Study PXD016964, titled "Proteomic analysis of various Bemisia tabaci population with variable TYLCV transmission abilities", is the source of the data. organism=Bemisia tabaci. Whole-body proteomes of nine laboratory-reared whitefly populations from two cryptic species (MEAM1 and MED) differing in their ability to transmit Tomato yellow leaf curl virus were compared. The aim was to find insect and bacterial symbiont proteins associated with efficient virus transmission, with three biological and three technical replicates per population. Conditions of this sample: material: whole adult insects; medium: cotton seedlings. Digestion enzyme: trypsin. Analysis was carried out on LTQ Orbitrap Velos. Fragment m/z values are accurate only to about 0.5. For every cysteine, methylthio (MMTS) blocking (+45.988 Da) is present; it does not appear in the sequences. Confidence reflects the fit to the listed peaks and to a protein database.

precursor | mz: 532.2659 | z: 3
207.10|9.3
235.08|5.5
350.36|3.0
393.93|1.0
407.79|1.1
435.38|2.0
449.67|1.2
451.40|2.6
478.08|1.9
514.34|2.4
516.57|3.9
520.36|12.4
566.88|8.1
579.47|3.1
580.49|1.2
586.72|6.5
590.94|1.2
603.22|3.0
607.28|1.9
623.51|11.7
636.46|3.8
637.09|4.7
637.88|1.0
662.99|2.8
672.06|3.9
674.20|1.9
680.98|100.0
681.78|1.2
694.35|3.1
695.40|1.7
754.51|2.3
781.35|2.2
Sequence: SFDLTHISSGDIFR
Confidence: 99%
Theoretical neutral mass: 1593.7787 Da | Precursor mass error: -1.8 ppm | Matched intensity: 70% | Species: Bemisia tabaci
Fragment annotation:
207.10 → a2
235.08 → b2
451.40 → b8 2+
514.34 → b10-H2O 2+
566.88 → y10 2+
623.51 → y11 2+
680.98 → y12 2+
694.35 → y6
695.40 → y6 iso1
754.51 → y13 2+
781.35 → y7